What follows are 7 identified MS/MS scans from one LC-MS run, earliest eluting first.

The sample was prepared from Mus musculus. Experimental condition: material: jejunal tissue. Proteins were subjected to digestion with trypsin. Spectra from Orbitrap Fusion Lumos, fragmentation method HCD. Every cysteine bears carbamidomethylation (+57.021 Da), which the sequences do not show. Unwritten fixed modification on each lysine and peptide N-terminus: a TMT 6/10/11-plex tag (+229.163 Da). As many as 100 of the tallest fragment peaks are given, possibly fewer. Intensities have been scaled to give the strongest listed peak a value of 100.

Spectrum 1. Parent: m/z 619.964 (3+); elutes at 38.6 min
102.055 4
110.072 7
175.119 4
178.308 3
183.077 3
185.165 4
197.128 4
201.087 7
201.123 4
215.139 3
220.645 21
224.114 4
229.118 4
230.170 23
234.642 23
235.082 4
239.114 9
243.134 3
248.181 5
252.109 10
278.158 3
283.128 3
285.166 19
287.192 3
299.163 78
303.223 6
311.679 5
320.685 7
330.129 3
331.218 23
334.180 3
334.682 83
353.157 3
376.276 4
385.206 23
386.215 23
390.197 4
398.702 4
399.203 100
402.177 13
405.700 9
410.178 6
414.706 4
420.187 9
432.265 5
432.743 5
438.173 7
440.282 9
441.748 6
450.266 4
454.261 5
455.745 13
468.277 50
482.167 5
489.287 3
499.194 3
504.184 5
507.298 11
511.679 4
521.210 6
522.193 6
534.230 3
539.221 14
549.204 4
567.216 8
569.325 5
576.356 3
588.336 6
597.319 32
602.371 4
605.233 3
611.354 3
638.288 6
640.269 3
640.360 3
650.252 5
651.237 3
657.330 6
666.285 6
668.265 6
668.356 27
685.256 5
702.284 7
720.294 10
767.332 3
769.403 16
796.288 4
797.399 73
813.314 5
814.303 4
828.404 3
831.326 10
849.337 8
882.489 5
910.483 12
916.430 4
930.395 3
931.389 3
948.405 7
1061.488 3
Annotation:
m/z 283.128: y2 +TY
m/z 420.187: y3 +H
m/z 534.230: y4 +N
m/z 720.294: y6 +GE
m/z 849.337: y7 +E
m/z 948.405: y8 +V
m/z 1061.488: y9 +I
m/z 331.218: b1 +T
m/z 468.277: b2 +H
m/z 234.642: b2^2
m/z 597.319: b3 +E
m/z 299.163: b3^2
m/z 668.356: b4 +A
m/z 334.682: b4^2
m/z 797.399: b5 +E
m/z 399.203: b5^2
m/z 910.483: b6 +I
m/z 455.745: b6^2
m/z 402.177: y3-18
m/z 702.284: y6-18
m/z 831.326: y7-18
m/z 930.395: y8-18
m/z 450.266: b2-18
m/z 390.197: b5-18^2
m/z 303.223: a1
m/z 440.282: a2
m/z 569.325: a3
m/z 640.360: a4
m/z 769.403: a5
m/z 882.489: a6
m/z 183.077: internal-EA-18
m/z 201.087: internal-EA
m/z 201.123: internal-VE-28
m/z 215.139: internal-EI-28
m/z 224.114: internal-NH-28
m/z 229.118: internal-VE
m/z 239.114: internal-HT
m/z 243.134: internal-EI
m/z 252.109: internal-NH
m/z 330.129: internal-EAE
m/z 353.157: internal-NHT
m/z 438.173: internal-GENH
m/z 102.055: immonium E
m/z 110.072: immonium H
m/z 230.170: whole tag
Peptide: THEAEIVEGENHTY, secure
Calculated mass: 1856.8744 Da
Intensity explained: 69%
Protein's organism: Mus musculus

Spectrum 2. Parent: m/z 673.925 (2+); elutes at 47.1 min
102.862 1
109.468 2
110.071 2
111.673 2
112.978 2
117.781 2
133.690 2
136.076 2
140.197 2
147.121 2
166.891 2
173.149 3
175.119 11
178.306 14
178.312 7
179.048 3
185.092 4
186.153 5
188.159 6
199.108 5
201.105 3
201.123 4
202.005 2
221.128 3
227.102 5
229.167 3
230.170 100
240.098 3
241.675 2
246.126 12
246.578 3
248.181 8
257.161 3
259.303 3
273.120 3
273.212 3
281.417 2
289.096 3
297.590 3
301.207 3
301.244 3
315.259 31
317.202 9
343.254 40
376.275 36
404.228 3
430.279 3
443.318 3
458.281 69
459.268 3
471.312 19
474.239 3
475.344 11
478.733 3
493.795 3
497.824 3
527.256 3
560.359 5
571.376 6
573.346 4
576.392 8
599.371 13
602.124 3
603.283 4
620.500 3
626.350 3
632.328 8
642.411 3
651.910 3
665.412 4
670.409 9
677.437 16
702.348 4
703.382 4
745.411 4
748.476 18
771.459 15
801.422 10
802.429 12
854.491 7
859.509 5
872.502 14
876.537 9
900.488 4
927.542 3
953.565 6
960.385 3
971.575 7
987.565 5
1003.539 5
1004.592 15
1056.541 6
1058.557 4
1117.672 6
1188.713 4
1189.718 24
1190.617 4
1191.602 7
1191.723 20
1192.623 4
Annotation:
m/z 376.275: y1 +K
m/z 475.344: y2 +V
m/z 576.392: y3 +T
m/z 677.437: y4 +T
m/z 748.476: y5 +A
m/z 876.537: y6 +Q
m/z 1004.592: y7 +Q
m/z 343.254: b1 +I
m/z 471.312: b2 +Q
m/z 599.371: b3 +Q
m/z 670.409: b4 +A
m/z 771.459: b5 +T
m/z 872.502: b6 +T
m/z 971.575: b7 +V
m/z 859.509: y6-17
m/z 987.565: y7-17
m/z 493.795: y7-18^2
m/z 854.491: b6-18
m/z 953.565: b7-18
m/z 315.259: a1
m/z 443.318: a2
m/z 571.376: a3
m/z 642.411: a4
m/z 665.412: p-17^2
m/z 230.170: whole tag
Peptide: IQQATTVK, secure
Calculated mass: 1345.8335 Da
Intensity explained: 50%

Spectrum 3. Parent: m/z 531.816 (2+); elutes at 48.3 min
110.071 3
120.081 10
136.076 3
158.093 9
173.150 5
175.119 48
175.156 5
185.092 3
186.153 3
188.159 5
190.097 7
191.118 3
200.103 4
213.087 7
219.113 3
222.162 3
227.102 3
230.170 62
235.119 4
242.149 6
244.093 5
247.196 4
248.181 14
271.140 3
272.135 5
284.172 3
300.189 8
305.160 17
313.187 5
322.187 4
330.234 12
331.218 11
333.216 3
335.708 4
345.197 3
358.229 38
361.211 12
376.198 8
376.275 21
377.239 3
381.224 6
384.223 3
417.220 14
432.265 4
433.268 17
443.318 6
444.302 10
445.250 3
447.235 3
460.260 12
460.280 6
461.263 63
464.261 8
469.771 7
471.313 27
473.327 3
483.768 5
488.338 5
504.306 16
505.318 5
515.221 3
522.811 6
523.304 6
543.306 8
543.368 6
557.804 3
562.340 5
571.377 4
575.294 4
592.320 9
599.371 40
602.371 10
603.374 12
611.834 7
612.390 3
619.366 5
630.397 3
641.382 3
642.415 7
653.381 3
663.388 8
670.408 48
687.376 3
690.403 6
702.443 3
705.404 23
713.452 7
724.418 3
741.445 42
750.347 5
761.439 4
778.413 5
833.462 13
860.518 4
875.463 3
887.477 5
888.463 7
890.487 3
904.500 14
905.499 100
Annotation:
m/z 175.119: y1 +R
m/z 322.187: y2 +F
m/z 464.261: y4 +AA
m/z 592.320: y5 +Q
m/z 705.404: y6 +I
m/z 358.229: b1 +Q
m/z 471.313: b2 +I
m/z 599.371: b3 +Q
m/z 670.408: b4 +A
m/z 741.445: b5 +A
m/z 158.093: y1-17
m/z 305.160: y2-17
m/z 376.198: y3-17
m/z 447.235: y4-17
m/z 575.294: y5-17
m/z 653.381: b4-17
m/z 724.418: b5-17
m/z 330.234: a1
m/z 443.318: a2
m/z 571.377: a3
m/z 642.415: a4
m/z 713.452: a5
m/z 522.811: p-18^2
m/z 523.304: p-17^2
m/z 271.140: internal-QAA
m/z 313.187: internal-IQA
m/z 384.223: internal-IQAA
m/z 120.081: immonium F
m/z 230.170: whole tag
Peptide: QIQAAFR, secure
Calculated mass: 1061.6185 Da
Intensity explained: 44%
Protein's organism: Mus musculus

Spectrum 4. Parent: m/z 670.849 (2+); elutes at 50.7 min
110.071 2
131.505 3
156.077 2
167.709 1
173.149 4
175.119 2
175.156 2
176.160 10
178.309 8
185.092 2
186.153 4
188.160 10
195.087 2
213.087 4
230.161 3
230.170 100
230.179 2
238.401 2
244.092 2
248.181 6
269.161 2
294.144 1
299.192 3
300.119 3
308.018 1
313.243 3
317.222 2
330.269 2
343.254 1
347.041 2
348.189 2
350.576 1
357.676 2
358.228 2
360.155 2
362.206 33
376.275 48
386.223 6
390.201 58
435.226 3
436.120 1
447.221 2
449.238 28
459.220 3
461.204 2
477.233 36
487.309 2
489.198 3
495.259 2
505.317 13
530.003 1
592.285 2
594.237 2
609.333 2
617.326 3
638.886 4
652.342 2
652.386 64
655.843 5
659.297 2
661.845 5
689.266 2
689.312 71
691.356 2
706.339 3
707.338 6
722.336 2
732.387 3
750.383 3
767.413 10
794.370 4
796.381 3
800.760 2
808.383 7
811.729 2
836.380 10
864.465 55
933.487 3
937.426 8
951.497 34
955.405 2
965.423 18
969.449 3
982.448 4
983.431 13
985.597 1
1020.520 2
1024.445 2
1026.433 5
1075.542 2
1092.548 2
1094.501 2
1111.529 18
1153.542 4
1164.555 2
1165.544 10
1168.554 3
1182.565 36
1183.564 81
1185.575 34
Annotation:
m/z 376.275: y1 +K
m/z 505.317: y2 +E
m/z 652.386: y3 +F
m/z 767.413: y4 +D
m/z 864.465: y5 +P
m/z 951.497: y6 +S
m/z 390.201: b1 +C
m/z 477.233: b2 +S
m/z 689.312: b4 +PD
m/z 836.380: b5 +F
m/z 965.423: b6 +E
m/z 487.309: y2-18
m/z 750.383: y4-17
m/z 933.487: y6-18
m/z 459.220: b2-18
m/z 362.206: a1
m/z 449.238: a2
m/z 808.383: a5
m/z 937.426: a6
m/z 661.845: p-18^2
m/z 185.092: internal-SP
m/z 213.087: internal-PD
m/z 300.119: internal-SPD
m/z 360.155: internal-PDF
m/z 489.198: internal-PDFE
m/z 230.170: whole tag
Peptide: CSPDFEK, secure
Calculated mass: 1339.6848 Da
Intensity explained: 62%
Protein's organism: Mus musculus

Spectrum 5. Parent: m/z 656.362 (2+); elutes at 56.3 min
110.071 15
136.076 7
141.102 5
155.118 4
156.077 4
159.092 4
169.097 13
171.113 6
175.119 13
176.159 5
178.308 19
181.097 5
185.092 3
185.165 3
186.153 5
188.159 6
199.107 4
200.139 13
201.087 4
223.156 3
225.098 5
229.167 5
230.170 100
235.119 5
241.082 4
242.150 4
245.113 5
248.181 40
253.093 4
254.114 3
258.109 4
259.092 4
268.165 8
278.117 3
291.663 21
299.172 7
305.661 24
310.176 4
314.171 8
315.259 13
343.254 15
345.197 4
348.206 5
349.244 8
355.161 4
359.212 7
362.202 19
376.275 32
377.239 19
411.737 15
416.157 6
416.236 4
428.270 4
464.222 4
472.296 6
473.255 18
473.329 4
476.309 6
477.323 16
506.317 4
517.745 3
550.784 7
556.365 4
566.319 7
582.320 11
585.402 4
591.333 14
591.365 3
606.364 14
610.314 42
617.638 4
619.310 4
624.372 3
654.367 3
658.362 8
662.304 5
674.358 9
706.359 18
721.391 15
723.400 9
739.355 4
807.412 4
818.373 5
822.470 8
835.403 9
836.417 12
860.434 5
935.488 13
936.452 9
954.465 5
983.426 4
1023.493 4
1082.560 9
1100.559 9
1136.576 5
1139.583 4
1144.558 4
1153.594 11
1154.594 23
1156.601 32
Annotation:
m/z 376.275: y1 +K
m/z 477.323: y2 +T
m/z 606.364: y3 +E
m/z 721.391: y4 +D
m/z 836.417: y5 +D
m/z 935.488: y6 +V
m/z 377.239: b1 +F
m/z 476.309: b2 +V
m/z 591.333: b3 +D
m/z 706.359: b4 +D
m/z 835.403: b5 +E
m/z 936.452: b6 +T
m/z 349.244: a1
m/z 807.412: a5
m/z 230.170: whole tag
Peptide: FVDDETK, secure
Calculated mass: 1310.7124 Da
Intensity explained: 29%

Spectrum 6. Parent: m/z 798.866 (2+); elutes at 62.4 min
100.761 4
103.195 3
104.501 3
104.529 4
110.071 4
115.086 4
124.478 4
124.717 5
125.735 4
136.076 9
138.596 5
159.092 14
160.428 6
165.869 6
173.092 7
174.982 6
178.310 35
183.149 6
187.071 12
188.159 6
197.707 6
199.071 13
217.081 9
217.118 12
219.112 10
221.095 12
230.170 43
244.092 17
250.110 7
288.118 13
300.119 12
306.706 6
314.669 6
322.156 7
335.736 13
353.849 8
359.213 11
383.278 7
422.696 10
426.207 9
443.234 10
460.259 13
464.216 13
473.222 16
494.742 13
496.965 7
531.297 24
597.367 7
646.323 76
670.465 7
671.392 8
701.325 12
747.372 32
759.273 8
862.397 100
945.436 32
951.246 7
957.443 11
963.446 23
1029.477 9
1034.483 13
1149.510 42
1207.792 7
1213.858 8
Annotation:
m/z 221.095: y2 +MA
m/z 359.213: b1 +E
m/z 460.259: b2 +T
m/z 531.297: b3 +A
m/z 646.323: b4 +D
m/z 747.372: b5 +T
m/z 862.397: b6 +D
m/z 963.446: b7 +T
m/z 1034.483: b8 +A
m/z 1149.510: b9 +D
m/z 945.436: b7-18
m/z 173.092: internal-TA
m/z 187.071: internal-AD
m/z 199.071: internal-DT-18
m/z 217.081: internal-DT
m/z 244.092: internal-DQ
m/z 288.118: internal-TAD
m/z 230.170: whole tag
Peptide: ETADTDTADQVMA, secure
Calculated mass: 1595.7188 Da
Intensity explained: 56%
Protein's organism: Mus musculus

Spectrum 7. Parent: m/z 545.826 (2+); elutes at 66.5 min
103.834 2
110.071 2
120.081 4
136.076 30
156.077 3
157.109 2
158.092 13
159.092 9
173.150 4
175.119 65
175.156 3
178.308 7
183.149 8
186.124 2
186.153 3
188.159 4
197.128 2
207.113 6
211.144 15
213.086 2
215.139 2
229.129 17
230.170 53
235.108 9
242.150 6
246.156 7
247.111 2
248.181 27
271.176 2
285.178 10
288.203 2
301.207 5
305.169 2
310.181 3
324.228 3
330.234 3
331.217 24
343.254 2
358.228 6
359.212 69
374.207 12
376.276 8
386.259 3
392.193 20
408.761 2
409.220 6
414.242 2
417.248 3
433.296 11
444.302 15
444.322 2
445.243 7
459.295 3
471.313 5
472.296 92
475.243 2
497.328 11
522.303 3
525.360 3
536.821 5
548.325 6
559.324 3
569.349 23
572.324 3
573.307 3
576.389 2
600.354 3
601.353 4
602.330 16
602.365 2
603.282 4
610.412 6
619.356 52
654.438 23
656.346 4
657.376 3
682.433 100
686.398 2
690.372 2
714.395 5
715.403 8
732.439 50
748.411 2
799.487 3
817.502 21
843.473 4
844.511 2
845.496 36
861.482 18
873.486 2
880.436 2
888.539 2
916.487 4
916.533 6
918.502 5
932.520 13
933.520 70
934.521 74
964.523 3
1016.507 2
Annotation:
m/z 175.119: y1 +R
m/z 246.156: y2 +A
m/z 409.220: y3 +Y
m/z 522.303: y4 +L
m/z 619.356: y5 +P
m/z 310.181: y5^2
m/z 732.439: y6 +L
m/z 359.212: b1 +E
m/z 472.296: b2 +L
m/z 569.349: b3 +P
m/z 682.433: b4 +L
m/z 845.496: b5 +Y
m/z 916.533: b6 +A
m/z 157.109: y1-18
m/z 158.092: y1-17
m/z 229.129: y2-17
m/z 392.193: y3-17
m/z 602.330: y5-17
m/z 331.217: a1
m/z 444.302: a2
m/z 654.438: a4
m/z 817.502: a5
m/z 888.539: a6
m/z 536.821: p-18^2
m/z 183.149: internal-LP-28
m/z 207.113: internal-YA-28
m/z 211.144: internal-LP
m/z 235.108: internal-YA
m/z 324.228: internal-LPL
m/z 374.207: internal-PLY
m/z 445.243: internal-PLYA
m/z 136.076: immonium Y
m/z 230.170: whole tag
Peptide: ELPLYAR, secure
Calculated mass: 1089.6385 Da
Intensity explained: 65%
Protein's organism: Mus musculus